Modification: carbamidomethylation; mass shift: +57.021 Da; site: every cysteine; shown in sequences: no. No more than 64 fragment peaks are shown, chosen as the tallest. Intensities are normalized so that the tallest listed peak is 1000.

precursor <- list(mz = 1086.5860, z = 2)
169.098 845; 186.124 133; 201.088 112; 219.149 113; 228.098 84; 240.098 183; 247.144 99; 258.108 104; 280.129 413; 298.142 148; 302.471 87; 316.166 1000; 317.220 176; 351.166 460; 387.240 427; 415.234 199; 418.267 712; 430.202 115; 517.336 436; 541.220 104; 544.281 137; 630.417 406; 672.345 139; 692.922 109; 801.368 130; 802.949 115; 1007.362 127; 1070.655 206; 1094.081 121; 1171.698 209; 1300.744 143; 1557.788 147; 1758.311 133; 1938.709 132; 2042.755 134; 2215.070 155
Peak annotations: 169.098 internal AP | 201.088 b2 | 219.149 internal FV-CO | 240.098 internal EQ-H2O | 247.144 internal FV | 258.108 internal EQ | 280.129 b3-H2O | 298.142 b3 | 316.166 internal PAF | 317.220 y3 | 351.166 b4-H2O | 415.234 internal PAFV | 418.267 y4 | 517.336 y5 | 544.281 internal PAFVE | 630.417 y6 | 1070.655 y10 | 1171.698 y11 | 1300.744 y12
Top candidate: EAPAFVEQETAQQILVTGIK
Confidence: fairly confident, 90%
Formula: C97H158N24O32
Precursor error: +4.6 ppm
Matched intensity: 72%
Bond coverage: 9 of 19
Measured neutral mass: 2171.157 Da

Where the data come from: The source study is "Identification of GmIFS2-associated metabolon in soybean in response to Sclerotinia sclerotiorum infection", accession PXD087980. Sample origin: Glycine max. Protein cleavage by trypsin. What were the spectra measured on? Q Exactive.